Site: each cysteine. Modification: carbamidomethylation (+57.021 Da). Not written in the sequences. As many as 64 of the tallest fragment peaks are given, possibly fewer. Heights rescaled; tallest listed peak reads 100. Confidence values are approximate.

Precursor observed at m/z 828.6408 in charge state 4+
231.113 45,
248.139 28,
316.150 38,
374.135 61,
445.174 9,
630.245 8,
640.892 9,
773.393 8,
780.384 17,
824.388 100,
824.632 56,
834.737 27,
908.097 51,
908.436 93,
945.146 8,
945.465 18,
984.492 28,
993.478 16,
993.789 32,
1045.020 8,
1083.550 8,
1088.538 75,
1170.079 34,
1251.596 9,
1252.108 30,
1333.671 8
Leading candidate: QFDAQGYYYSAEQSKPDHLVFLRDHPAE (confidence 90%)
Mods: none | Molecular formula: C150H211N39O47 | Mass error: +0.6 ppm | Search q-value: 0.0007 | Taxon: Pseudomonas putida | Measured neutral mass: 3310.534 Da | Residues the ladder does not order: Q1-Q5, G6-Y7, A11-K15, P16-L19, F21-H25, P26-E28
Marked peaks: 316.150 -> y3 | 984.492 -> y8 | 1083.550 -> y9 | 773.393 -> y13++ | 1045.020 -> y18++ | 1088.538 -> y19++ | 1170.079 -> y20++ | 780.384 -> y20+++ | 1251.596 -> y21++ | 834.737 -> y21+++ | 908.097 -> y23+++ | 374.135 -> b3-NH3 | 445.174 -> b4-NH3 | 630.245 -> b6-NH3 | 248.139 -> a2 | 824.388 -> precursor-NH3++++ | 824.632 -> precursor-NH3++++ M+1 | 908.436 -> y23+++ M+1

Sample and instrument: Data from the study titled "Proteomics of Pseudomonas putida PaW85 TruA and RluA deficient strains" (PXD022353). Origin (species): Pseudomonas putida KT2440. Sample details: strain: PaW85 (KT2440 isogenic); material: whole cells; genotype: truA deletion; medium: M9 glucose + casamino acids; time: mid-log phase. The peptides come from proteins digested with trypsin. Source instrument: LTQ Orbitrap XL.